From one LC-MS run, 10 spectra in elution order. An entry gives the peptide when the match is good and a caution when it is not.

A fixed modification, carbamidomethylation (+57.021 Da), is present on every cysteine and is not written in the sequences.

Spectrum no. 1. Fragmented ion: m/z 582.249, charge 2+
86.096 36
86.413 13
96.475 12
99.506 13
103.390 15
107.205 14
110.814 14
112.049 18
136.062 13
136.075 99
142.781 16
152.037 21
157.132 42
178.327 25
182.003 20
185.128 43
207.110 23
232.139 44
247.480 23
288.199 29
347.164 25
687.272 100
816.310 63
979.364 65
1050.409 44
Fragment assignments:
m/z 687.272: y7
m/z 136.075: Y immonium
m/z 979.364: y9
m/z 816.310: y8
m/z 232.139: y2
m/z 1050.409: y10
m/z 185.128: b2
m/z 157.132: a2
m/z 86.096: L/I immonium
m/z 347.164: y3
Candidate peptides:
* IAYEAD(-18.01)GDDGR (0.40)
* IAYEADGD(-18.01)DGR (0.40)

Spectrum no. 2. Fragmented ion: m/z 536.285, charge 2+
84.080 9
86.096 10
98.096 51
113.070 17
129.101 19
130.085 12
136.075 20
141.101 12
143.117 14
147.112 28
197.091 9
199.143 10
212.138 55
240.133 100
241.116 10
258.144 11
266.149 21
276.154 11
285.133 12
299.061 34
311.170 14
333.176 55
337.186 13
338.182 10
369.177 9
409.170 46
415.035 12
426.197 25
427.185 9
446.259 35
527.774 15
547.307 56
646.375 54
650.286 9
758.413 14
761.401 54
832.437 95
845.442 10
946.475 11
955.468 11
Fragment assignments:
m/z 240.133: b2
m/z 832.437: y8
m/z 547.307: y5
m/z 333.176: y3
m/z 212.138: a2
m/z 646.375: y6
m/z 761.401: y7
m/z 98.096: a1
m/z 409.170: b4-NH3
m/z 446.259: y4
m/z 147.112: y1
m/z 426.197: b4
m/z 129.101: y1-H2O
m/z 527.774: p-NH3++
m/z 311.170: b3
m/z 130.085: y1-NH3
m/z 946.475: y9
m/z 276.154: y2
m/z 258.144: y2-H2O
m/z 86.096: L/I immonium
m/z 84.080: K-NH3 immonium
Candidate peptides:
* (+26.02)-VNADVTLGEK (0.85)
Calculated monoisotopic mass: 1070.5608 Da
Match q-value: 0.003
Residues whose order the peaks leave open: none

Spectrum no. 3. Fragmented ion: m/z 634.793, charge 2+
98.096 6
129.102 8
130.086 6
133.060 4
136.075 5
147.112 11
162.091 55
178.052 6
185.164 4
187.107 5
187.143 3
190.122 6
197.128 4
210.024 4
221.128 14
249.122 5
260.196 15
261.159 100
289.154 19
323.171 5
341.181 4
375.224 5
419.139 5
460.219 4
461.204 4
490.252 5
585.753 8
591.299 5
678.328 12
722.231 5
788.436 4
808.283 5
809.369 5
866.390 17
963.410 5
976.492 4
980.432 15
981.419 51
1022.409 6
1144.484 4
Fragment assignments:
m/z 261.159: a2
m/z 289.154: b2
m/z 866.390: y8
m/z 980.432: y9
m/z 260.196: y2
m/z 678.328: y6
m/z 147.112: y1
m/z 129.102: y1-H2O
m/z 98.096: a1
m/z 130.086: y1-NH3
m/z 375.224: y3
m/z 963.410: y9-NH3
m/z 419.139: internal-STDD
m/z 809.369: y7
m/z 136.075: Y immonium
m/z 591.299: y5
m/z 490.252: y4
m/z 460.219: b4
Candidate peptides:
* (+26.02)-VYNGMSTDDLK (0.80)

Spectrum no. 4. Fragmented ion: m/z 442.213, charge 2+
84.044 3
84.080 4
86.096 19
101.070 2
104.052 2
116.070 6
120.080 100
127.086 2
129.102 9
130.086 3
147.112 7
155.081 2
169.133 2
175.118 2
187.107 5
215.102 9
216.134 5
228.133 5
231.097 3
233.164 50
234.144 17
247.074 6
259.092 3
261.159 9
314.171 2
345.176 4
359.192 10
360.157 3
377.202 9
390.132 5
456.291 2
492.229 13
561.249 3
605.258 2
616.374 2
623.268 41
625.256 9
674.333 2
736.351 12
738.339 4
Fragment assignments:
m/z 120.080: F immonium
m/z 233.164: a2
m/z 623.268: y5
m/z 86.096: L/I immonium
m/z 234.144: y2
m/z 492.229: y4
m/z 736.351: y6
m/z 359.192: y3-H2O
m/z 377.202: y3
m/z 261.159: b2
m/z 129.102: y1-H2O
m/z 147.112: y1
m/z 247.074: internal-MD
m/z 390.132: internal-MDE(+14.02)
m/z 216.134: y2-H2O
m/z 84.080: K-NH3 immonium
m/z 130.086: y1-NH3
m/z 360.157: internal-LMD
m/z 231.097: internal-E(+14.02)S
m/z 259.092: internal-DE(+14.02)
m/z 605.258: y5-H2O
m/z 104.052: M immonium
Candidate peptides:
* FLMDE(+14.02)SK (0.90)
Calculated monoisotopic mass: 882.4157 Da
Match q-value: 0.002
Residues whose order the peaks leave open: none

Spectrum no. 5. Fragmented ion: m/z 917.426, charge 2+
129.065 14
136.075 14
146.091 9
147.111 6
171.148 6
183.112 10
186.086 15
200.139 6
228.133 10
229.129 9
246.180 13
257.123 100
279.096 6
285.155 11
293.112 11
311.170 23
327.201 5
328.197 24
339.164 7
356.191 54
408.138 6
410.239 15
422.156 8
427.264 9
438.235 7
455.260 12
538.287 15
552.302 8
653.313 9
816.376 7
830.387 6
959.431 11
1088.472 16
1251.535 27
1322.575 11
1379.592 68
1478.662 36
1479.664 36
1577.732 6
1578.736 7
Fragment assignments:
m/z 257.123: b3
m/z 1379.592: y11
m/z 356.191: b4
m/z 1478.662: y12
m/z 1479.664: y12 M+1
m/z 1251.535: y9
m/z 328.197: a4
m/z 1088.472: y8
m/z 186.086: internal-GQ
m/z 538.287: y4
m/z 129.065: b2
m/z 136.075: Y immonium
m/z 246.180: y2
m/z 455.260: b5
m/z 1322.575: y10
m/z 959.431: y7
m/z 293.112: internal-YE
m/z 285.155: internal-GQV
m/z 228.133: internal-QV
m/z 653.313: y5
m/z 427.264: a5
m/z 229.129: a3
m/z 422.156: internal-E(+14.02)YD
m/z 1578.736: y13 M+1
m/z 438.235: b5-NH3
m/z 339.164: b4-NH3
m/z 816.376: y6
m/z 1577.732: y13
m/z 147.111: y1
m/z 408.138: internal-DYE
m/z 279.096: internal-YD
m/z 200.139: internal-QV-CO
m/z 327.201: internal-QVV
Candidate peptides:
* AGQVVGAYEE(+14.02)YDYEVK (0.80)

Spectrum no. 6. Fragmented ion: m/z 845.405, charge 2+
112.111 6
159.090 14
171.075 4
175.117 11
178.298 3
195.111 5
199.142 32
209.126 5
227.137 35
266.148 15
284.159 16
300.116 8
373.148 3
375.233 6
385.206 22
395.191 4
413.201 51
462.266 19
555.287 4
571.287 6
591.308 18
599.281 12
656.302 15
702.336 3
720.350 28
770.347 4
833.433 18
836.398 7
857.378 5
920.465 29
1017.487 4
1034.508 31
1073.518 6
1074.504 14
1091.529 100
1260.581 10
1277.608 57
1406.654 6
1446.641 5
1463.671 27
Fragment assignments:
m/z 1091.529: y10
m/z 1277.608: y11
m/z 413.201: b4
m/z 227.137: b2
m/z 199.142: a2
m/z 1034.508: y9
m/z 920.465: y8
m/z 720.350: y6
m/z 1463.671: y13
m/z 385.206: a4
m/z 462.266: y4
m/z 833.433: y7
m/z 591.308: y5
m/z 284.159: b3
m/z 266.148: b3-H2O
m/z 656.302: b6
m/z 159.090: W immonium
m/z 1074.504: y10-NH3
m/z 599.281: b5
m/z 175.117: y1
m/z 1260.581: y11-NH3
m/z 836.398: p-H2O++
m/z 112.111: a1
m/z 375.233: y3
m/z 1406.654: y12
m/z 571.287: a5
m/z 1073.518: y10-H2O
m/z 857.378: b8
m/z 209.126: b2-H2O
m/z 1446.641: y13-NH3
m/z 1017.487: y9-NH3
m/z 395.191: b4-H2O
m/z 770.347: b7
m/z 702.336: y6-H2O
m/z 373.148: internal-GEW
Candidate peptides:
* (+26.02)-LSGEWGNSIEESSLR (0.85)
Calculated monoisotopic mass: 1688.8006 Da
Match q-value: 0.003
Residues whose order the peaks leave open: L1-S2, S13-L14

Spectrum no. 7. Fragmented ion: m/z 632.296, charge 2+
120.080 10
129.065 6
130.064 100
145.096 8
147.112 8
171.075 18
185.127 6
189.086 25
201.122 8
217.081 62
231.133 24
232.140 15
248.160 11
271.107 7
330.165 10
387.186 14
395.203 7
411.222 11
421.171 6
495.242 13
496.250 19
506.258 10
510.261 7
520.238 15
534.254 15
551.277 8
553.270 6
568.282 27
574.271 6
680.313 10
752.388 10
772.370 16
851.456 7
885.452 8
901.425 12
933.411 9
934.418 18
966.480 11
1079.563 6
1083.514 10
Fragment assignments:
m/z 217.081: b2
m/z 189.086: a2
m/z 231.133: y2-NH3
m/z 934.418: y7
m/z 534.254: b5
m/z 387.186: b4
m/z 495.242: y4-NH3
m/z 248.160: y2
m/z 411.222: y3
m/z 330.165: b3
m/z 120.080: F immonium
m/z 506.258: a5
m/z 147.112: y1
Candidate peptides:
* TDIGFW(+31.99)TYTK (0.85)
Calculated monoisotopic mass: 1262.5819 Da
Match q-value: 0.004
Residues whose order the peaks leave open: T1-D2, W6-T7

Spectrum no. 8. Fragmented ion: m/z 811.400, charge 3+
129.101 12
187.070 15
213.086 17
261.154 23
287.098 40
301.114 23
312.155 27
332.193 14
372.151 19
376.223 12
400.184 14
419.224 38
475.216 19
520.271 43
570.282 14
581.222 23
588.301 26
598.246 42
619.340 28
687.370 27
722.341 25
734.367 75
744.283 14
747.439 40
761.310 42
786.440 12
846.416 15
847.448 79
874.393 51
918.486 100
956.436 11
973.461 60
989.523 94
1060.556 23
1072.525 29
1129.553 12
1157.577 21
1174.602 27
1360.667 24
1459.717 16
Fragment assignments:
m/z 918.486: y9
m/z 989.523: y10
m/z 847.448: y8
m/z 734.367: y7
m/z 973.461: b9
m/z 874.393: b8
m/z 520.271: y5
m/z 761.310: b7
m/z 598.246: b6
m/z 287.098: b3
m/z 419.224: y4
m/z 1072.525: b10
m/z 619.340: y6
m/z 687.370: internal-PDVYIV
m/z 312.155: internal-PDV
m/z 1174.602: y12
m/z 588.301: internal-PDVYI
m/z 1360.667: y14
m/z 261.154: y2
m/z 301.114: internal-GEN
m/z 581.222: b6-NH3
m/z 1060.556: y11
m/z 1157.577: y12-NH3
m/z 475.216: internal-PDVY
m/z 372.151: internal-GENA
m/z 213.086: internal-PD
m/z 187.070: internal-GE
m/z 400.184: internal-VGEN
m/z 744.283: b7-NH3
m/z 332.193: y3
m/z 129.101: y1-H2O
m/z 1129.553: b11
m/z 376.223: internal-VYI
m/z 956.436: b9-NH3
Candidate peptides:
* N(+0.98)GNPDVYIVVGENAAALDVTSANK (0.60)
* NGN(+0.98)PDVYIVVGENAAALDVTSANK (0.35)

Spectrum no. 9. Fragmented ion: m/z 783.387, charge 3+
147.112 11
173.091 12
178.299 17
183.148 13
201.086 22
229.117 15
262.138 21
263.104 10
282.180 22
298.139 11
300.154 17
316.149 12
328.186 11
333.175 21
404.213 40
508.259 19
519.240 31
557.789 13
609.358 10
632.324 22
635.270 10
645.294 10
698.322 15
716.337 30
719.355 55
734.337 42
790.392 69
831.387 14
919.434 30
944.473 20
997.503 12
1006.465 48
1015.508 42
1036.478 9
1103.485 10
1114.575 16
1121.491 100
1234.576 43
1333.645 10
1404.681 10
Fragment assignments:
m/z 1121.491: y11
m/z 790.392: y8
m/z 719.355: y7
m/z 1006.465: y10
m/z 1234.576: y12
m/z 1015.508: b10
m/z 734.337: b7
m/z 404.213: y4
m/z 519.240: y5
m/z 919.434: y9
m/z 201.086: b2
m/z 632.324: y6
m/z 282.180: internal-API
m/z 262.138: y2
m/z 333.175: y3
m/z 944.473: b9
m/z 300.154: b3
m/z 1114.575: b11
m/z 229.117: internal-LD
m/z 831.387: b8
m/z 173.091: a2
m/z 997.503: b10-H2O
m/z 316.149: y3-NH3
m/z 147.112: y1
m/z 328.186: internal-VLD
m/z 645.294: b6-H2O
m/z 1103.485: y11-H2O
m/z 1333.645: y13
m/z 609.358: internal-PIAVLD
m/z 1404.681: y14
m/z 263.104: internal-VM(+31.99)
Candidate peptides:
* EAVVM(+31.99)TAPIAVLDSEASLDAADK (0.85)
Calculated monoisotopic mass: 2347.1465 Da
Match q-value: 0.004
Residues whose order the peaks leave open: E1-A2, V4-A7

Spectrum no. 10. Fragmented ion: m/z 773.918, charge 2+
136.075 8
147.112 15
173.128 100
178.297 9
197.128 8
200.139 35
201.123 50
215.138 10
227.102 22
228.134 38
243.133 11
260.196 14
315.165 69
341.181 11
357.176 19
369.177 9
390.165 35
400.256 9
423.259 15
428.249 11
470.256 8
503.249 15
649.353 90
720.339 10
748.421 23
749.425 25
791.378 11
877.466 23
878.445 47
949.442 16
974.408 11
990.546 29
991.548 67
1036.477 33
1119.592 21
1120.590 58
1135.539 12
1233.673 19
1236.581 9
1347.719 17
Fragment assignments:
m/z 173.128: a2
m/z 649.353: y5
m/z 315.165: b3
m/z 201.123: b2
m/z 228.134: internal-IN
m/z 200.139: internal-IN-CO
m/z 390.165: internal-PEY
m/z 990.546: y8
m/z 877.466: y7
m/z 748.421: y6
m/z 227.102: internal-PE
m/z 1119.592: y9
m/z 357.176: internal-NLE
m/z 503.249: internal-PEYL
m/z 147.112: y1
m/z 423.259: y3
m/z 260.196: y2
m/z 243.133: internal-LE
m/z 428.249: b4
m/z 215.138: internal-LE-CO
m/z 400.256: a4
m/z 197.128: internal-VP
m/z 470.256: internal-INLE
m/z 136.075: Y immonium
Candidate peptides:
* SINLELEVPEYLK (0.99)
Calculated monoisotopic mass: 1545.8290 Da
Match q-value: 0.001
Cleavage: one end was not made by the enzyme
Residues whose order the peaks leave open: S1-I2, P9-E10

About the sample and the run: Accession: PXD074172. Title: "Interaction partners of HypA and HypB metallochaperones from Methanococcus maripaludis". The sample was prepared from Methanococcus maripaludis. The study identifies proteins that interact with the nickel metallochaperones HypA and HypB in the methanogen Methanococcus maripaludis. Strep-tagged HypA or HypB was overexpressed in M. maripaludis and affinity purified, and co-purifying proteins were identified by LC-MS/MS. The sample: material: Strep-Tactin affinity-purified protein complexes. The digesting enzyme was trypsin. Spectra from Orbitrap Fusion Lumos.